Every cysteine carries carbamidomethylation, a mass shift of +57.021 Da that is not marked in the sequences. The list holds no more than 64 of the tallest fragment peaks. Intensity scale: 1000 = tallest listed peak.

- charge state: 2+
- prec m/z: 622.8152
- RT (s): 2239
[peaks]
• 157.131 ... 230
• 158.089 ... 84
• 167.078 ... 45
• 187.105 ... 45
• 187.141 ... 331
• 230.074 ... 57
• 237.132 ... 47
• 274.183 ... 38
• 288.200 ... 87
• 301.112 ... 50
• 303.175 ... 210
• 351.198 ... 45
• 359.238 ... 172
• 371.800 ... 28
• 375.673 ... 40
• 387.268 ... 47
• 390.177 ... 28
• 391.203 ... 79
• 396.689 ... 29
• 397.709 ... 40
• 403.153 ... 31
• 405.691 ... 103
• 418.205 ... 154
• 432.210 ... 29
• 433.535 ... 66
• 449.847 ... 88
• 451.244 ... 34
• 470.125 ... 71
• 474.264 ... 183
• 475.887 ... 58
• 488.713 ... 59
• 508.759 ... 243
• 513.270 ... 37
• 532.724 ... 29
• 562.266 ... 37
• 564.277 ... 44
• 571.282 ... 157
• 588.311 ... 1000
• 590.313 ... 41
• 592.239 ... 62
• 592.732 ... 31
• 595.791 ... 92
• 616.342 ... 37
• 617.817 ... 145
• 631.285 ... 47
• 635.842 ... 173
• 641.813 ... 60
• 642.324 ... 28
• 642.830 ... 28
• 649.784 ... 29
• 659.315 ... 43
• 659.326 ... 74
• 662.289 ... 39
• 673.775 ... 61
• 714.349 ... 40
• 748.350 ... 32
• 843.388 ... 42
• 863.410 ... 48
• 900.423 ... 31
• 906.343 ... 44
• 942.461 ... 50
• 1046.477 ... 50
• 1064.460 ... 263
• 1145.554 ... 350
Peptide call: VEDVDRLDQR
Posterior probability: 99%
Lower-ranked matches: none
Mods: none
Chemical formula: C50H85N17O20
Calculated monoisotopic mass: 1243.6157 Da
Precursor error: +0.1 ppm
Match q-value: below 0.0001
Protein match: Glycogen phosphorylase, muscle form (PYGM, P00489)
Protein positions: 716-725
Taxon: Oryctolagus cuniculus
Observed mass: 1243.616 Da
Identified fragments: 1145.55 y9+; 508.76 y8++; 303.18 y2+; 418.21 y3+; 942.46 b8+; 564.28 y9-H2O++; 714.35 b6+; 513.27 y4-H2O+; 451.24 y7++

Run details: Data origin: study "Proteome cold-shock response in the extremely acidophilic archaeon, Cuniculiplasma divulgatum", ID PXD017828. Sampled organism(s): Cuniculiplasma divulgatum. Sample details: strain: S5 (JCM 30642T); material: cells; medium: modified DSMZ medium 88. The peptides come from proteins digested with trypsin.